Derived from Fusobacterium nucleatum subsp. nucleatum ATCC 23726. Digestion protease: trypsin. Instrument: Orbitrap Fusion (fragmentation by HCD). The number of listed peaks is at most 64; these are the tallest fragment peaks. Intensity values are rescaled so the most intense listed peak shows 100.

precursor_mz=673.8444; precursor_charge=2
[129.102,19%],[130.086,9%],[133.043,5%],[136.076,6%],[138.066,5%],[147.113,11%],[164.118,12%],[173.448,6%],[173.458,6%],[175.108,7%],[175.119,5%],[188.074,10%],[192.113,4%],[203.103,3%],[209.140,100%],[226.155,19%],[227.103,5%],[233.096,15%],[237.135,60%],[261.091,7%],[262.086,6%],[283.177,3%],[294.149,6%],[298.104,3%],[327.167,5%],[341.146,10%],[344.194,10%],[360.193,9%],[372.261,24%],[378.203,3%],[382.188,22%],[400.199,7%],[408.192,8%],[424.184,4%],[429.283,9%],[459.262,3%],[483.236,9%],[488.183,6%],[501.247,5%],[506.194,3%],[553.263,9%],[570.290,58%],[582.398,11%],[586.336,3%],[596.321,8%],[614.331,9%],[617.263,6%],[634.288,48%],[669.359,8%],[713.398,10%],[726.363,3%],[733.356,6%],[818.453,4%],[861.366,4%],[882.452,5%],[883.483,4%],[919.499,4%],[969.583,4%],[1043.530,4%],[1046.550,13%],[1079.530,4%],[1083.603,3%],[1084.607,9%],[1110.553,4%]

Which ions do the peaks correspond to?
y1 = 147.113, y2 = 294.149, y3 = 408.192, y5 = 634.288, y6 = 733.356, y9 = 1110.553, b2 = 237.135, b3 = 400.199, b4 = 501.247, b5 = 614.331, b6 = 713.398, y1-H2O = 129.102, y1-NH3 = 130.086, y3-CH4SO = 344.194, y5-CH4SO = 570.290, y5-NH3 = 617.263, y6-CH4SO = 669.359, y9-CH4SO = 1046.550, b3-H2O = 382.188, b4-H2O = 483.236, b5-H2O = 596.321, a2 = 209.140, a5 = 586.336, int. PE = 227.103, int. NM(+15.99) = 262.086, int. PEN = 341.146, int. YTI-H2O = 360.193, int. YTI = 378.203, int. PENM(+15.99) = 488.183, imm Y = 136.076

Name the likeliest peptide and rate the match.
1. HVYTIVPENM(+15.99)K (prob. 99%)

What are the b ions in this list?
b2, b3, b4, b5 and b6.

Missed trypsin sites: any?
Missed sites: 0.

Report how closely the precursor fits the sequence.
The mass error is +3.1 ppm, as the calculated m/z is 673.8423.